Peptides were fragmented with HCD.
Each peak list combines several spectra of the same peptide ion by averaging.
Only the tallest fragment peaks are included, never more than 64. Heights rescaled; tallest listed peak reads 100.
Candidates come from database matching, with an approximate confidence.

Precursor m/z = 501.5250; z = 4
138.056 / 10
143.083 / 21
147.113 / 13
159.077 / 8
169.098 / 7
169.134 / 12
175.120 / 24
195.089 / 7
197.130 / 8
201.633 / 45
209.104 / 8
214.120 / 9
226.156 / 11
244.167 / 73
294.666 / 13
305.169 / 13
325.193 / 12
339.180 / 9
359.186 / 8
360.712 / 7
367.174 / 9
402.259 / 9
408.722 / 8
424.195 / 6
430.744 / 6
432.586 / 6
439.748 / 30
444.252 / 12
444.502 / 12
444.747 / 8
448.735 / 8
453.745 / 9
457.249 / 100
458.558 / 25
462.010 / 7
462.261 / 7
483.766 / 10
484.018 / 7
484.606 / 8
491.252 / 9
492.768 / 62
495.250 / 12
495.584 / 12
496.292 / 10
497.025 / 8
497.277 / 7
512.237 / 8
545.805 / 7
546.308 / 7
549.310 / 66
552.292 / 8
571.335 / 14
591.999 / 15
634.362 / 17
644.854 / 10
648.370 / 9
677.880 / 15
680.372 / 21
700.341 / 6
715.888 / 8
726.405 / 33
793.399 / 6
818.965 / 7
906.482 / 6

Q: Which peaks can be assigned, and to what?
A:
y1 +R	175.120
y3 +AR	402.259
y3++	201.633
y5++ +AD	294.666
y6++ +E	359.186
y7++ +V	408.722
y8++ +P	457.249
y8+++	305.169
y9++ +A	492.768
y10++ +L	549.310
y12++ +GI	634.362
y13++ +S	677.880
y14++ +P	726.405
y14+++	484.606
y16++ +GK	818.965
y16+++	546.308
y17+++ +H	591.999
y17++++	444.252
y18++++ +A	462.010
b2 +AS	159.077
b4 +AH	367.174
b5 +G	424.195
b6 +K	552.292
b9 +PSG	793.399
b10 +I	906.482
b10++	453.745
b12++ +LA	545.805
y6-NH3	700.341
y8-NH3++	448.735
y9-H2O++	483.766
a4	339.180
parent-H2O++++	497.025
internal AP	169.098
internal PV-CO	169.134
internal HG	195.089
internal PV	197.130
internal AH	209.104
internal KP	226.156
internal PVEAD	512.237
y17++++ 13C	444.502
y17++++ 13C2	444.747
y18++++ 13C	462.261
parent-H2O++++ 13C	497.277

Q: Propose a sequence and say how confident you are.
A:
1. ASAHGKPSGILAPVEADARR	99%